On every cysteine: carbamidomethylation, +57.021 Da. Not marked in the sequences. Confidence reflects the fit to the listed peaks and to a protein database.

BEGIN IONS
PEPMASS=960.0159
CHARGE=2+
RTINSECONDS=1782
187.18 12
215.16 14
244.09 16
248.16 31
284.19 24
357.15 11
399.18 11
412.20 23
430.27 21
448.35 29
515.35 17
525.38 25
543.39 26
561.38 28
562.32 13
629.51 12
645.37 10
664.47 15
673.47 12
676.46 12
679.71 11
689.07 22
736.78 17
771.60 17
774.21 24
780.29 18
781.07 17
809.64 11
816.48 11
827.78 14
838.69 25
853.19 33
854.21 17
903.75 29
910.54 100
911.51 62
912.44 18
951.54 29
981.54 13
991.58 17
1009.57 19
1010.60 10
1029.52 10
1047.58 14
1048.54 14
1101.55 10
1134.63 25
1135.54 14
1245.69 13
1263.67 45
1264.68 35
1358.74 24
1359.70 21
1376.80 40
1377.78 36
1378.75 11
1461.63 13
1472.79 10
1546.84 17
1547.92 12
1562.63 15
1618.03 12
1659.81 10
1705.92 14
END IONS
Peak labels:
  248.16 y2 +TK
  448.35 y4 +SI
  561.38 y5 +I
  676.46 y6 +D
  910.54 y8 +PH
  1047.58 y9 +H
  1134.63 y10 +S
  1263.67 y11 +E
  1376.80 y12 +I
  689.07 y12(2+)
  1546.84 y14 +GL
  774.21 y14(2+)
  1618.03 y15 +A
  809.64 y15(2+)
  853.19 y16(2+) +S
  903.75 y17(2+) +T
  215.16 b2 +IT
  430.27 b5 +SAG
  543.39 b6 +L
  1009.57 b10
  1358.74 b13 +PHD
  1245.69 y11-H2O
  1472.79 y13-NH3
  284.19 b3-H2O
  412.20 b5-H2O
  525.38 b6-H2O
  991.58 b10-H2O
  187.18 a2
  515.35 a6
  981.54 a10
  562.32 y5 13C
  911.51 y8 13C
  1010.60 b10 13C
  1135.54 y10 13C
  1264.68 y11 13C
  1377.78 y12 13C
  1547.92 y14 13C
Hits:
1) ITSAGLIESHPHDISITK [99%]
Chemical formula: C84H139N23O28 | Calculated mass: 1918.0160 Da | Error: +0.7 ppm | Matched intensity: 70% | Cleavages seen: 14 of 17 | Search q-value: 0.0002 | Order not fixed by the main ion series: P11-H12, S15-I16, T17-K18

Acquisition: Conditions of this sample: organism: enrichment culture (Acetobacterium wieringae and Comamonas sp.); material: cells; medium: H2/bicarbonate minimal medium; treatment: isoprene; time: 10 days. Peptides were generated by digestion with trypsin. Mass spectrometer: Orbitrap Fusion Lumos. Fragmentation method: HCD. Fragment tolerance: 0.5 m/z.